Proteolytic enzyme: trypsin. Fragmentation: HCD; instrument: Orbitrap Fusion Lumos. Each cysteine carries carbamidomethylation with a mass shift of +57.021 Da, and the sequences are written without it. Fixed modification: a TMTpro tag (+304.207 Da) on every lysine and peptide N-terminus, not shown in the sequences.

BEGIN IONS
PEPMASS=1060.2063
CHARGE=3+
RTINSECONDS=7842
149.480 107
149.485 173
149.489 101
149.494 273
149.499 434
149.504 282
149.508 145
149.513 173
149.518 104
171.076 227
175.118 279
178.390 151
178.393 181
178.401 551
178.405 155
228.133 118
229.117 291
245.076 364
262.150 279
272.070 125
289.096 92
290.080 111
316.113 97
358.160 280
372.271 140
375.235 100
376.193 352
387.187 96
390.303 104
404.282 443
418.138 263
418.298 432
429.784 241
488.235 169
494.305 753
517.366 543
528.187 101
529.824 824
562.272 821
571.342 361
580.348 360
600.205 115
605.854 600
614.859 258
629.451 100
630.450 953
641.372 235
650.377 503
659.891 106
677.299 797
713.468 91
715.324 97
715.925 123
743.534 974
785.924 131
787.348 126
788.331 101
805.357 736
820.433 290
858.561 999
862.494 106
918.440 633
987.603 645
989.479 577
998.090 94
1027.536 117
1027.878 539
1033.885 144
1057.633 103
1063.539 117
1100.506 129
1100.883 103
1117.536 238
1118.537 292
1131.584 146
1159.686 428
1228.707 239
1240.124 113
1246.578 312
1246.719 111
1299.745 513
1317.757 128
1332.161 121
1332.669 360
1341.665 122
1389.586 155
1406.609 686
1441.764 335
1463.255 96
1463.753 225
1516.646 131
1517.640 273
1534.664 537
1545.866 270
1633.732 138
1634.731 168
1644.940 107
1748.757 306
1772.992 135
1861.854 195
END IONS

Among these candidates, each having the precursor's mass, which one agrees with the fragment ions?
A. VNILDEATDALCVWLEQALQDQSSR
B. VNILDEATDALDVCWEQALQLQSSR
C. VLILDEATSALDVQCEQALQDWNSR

C, i.e. VLILDEATSALDVQCEQALQDWNSR.

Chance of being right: 99%
What each peak is:
mz,ion
175.118,y1
262.150,y2
376.193,y3
562.272,y4
677.299,y5
805.357,y6
918.440,y7
989.479,y8
1117.536,y9
1246.578,y10
1406.609,y11
1534.664,y12
1633.732,y13
1748.757,y14
1861.854,y15
404.282,b1
517.366,b2
630.450,b3
743.534,b4
858.561,b5
987.603,b6
1159.686,b8
1246.719,b9
1317.757,b10
1545.866,b12
1644.940,b13
1772.992,b14
787.348,y6-H2O
788.331,y6-NH3
1100.506,y9-NH3
1389.586,y11-NH3
1516.646,y12-H2O
1517.640,y12-NH3
1228.707,b9-H2O
1299.745,b10-H2O
228.133,int. VQ
229.117,int. LD
245.076,int. DE
272.070,int. CE-H2O
289.096,int. QC
290.080,int. CE
316.113,int. DEA
358.160,int. LDE
387.187,int. SALD
418.138,int. QCE
1118.537,y9 13C
1634.731,y13 13C